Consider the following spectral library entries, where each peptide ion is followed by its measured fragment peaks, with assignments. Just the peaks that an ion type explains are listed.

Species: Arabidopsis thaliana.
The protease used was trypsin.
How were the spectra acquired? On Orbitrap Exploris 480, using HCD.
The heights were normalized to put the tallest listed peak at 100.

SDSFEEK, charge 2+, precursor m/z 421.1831
120.081[18] imm. F
129.103[62] y1-H2O
130.087[26] y1-NH3
147.113[43] y1
175.072[81] a2
203.067[61] b2
207.113[27] internal SF-CO
235.109[25] internal SF
258.145[38] y2-H2O
259.094[9] internal EE
276.156[37] y2
364.152[15] internal SFE
387.189[45] y3-H2O
405.199[30] y3
412.180[34] p-H2O++
412.673[27] p-NH3++
552.268[22] y4
639.300[100] y5
736.318[14] y6-H2O
754.326[29] y6
Confidence: 0.99

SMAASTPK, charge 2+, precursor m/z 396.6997
129.103[12] y1-H2O
130.087[5] y1-NH3
143.082[100] internal AA
147.113[13] y1
175.090[2] internal MA-CO
191.085[65] a2
203.085[2] internal MA
219.080[22] b2
274.123[1] internal MAA
286.140[7] internal STP
290.118[5] b3
357.178[3] internal ASTP
432.246[24] y4
503.283[21] y5
556.311[2] y6-H2O
574.321[76] y6
705.362[5] y7
Confidence: 0.99

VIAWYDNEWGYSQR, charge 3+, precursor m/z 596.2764
136.076[25] imm. Y
159.092[89] imm. W
175.119[12] y1
185.165[46] a2
213.160[24] b2
216.098[4] internal SQ
230.129[8] internal AW-CO
244.094[5] internal NE
258.124[21] internal AW
279.099[3] internal YD
284.198[9] b3
303.178[6] y2
359.121[4] internal DNE
390.178[7] y6-NH3++
390.211[24] y3
393.141[3] internal YDN
470.276[5] b4
522.185[4] internal YDNE
553.274[19] y4
593.273[3] y5-NH3
610.295[100] y5
796.375[35] y6
925.420[6] y7
991.452[4] b8
1039.464[4] y8
1154.487[6] y9
1317.546[8] y10
Confidence: 0.99